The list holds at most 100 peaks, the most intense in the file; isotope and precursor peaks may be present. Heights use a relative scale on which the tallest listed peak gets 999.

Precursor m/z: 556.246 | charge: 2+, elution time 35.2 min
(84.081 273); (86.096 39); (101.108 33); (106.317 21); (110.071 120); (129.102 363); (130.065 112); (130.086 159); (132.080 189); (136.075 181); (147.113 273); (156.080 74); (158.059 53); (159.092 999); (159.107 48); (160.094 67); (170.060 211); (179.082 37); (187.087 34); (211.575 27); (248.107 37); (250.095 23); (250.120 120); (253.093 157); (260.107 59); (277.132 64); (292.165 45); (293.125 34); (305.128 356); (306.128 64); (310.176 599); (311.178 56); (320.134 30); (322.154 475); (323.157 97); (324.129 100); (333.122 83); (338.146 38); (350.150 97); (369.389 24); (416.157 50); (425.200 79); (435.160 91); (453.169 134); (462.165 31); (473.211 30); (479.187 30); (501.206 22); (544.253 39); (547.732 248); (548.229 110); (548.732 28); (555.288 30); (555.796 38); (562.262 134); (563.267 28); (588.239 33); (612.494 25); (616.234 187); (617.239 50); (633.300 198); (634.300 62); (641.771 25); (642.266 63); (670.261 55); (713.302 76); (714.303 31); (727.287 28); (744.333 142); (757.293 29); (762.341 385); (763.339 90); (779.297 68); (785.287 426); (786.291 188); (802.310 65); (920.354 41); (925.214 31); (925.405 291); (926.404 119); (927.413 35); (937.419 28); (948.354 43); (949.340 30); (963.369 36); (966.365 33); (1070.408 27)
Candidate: WYEAHDYK (99%)
Mods: none
Share of listed intensity explained: 65%
Bond coverage: 7 of 7
From protein: Spore peptidoglycan hydrolase (BATR1942_18690, A0ABN3ZFU9)
Residues: 256-263
Neutral mass: 1110.477 Da
Marked peaks:
147.113: y1
310.176: y2
425.200: y3
562.262: y4
633.300: y5
762.341: y6
925.405: y7
350.150: b2
479.187: b3
802.310: b6
129.102: y1-H2O
130.086: y1-NH3
292.165: y2-H2O
544.253: y4-H2O
744.333: y6-H2O
322.154: a2
547.732: parent-NH3 2+
253.093: int HD
320.134: int EAH-H2O
324.129: int AHD
338.146: int EAH
416.157: int HDY
453.169: int EAHD
501.206: int YEAH
84.081: K-NH3 immonium
101.108: K immonium
110.071: H immonium
136.075: Y immonium
159.092: W immonium
160.094: W immonium iso1
311.178: y2 iso1
323.157: a2 iso1
548.229: parent-NH3 2+ iso1
548.732: parent-NH3 2+ iso2
563.267: y4 iso1
634.300: y5 iso1
763.339: y6 iso1
926.404: y7 iso1
927.413: y7 iso2

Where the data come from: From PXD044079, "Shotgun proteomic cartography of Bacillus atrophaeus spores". The origin of the sample is Bacillus atrophaeus ATCC 9372. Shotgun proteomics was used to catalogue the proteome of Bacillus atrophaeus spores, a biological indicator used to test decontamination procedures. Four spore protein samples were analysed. Protease for the digest: trypsin. Instrument for these spectra: Q Exactive HF.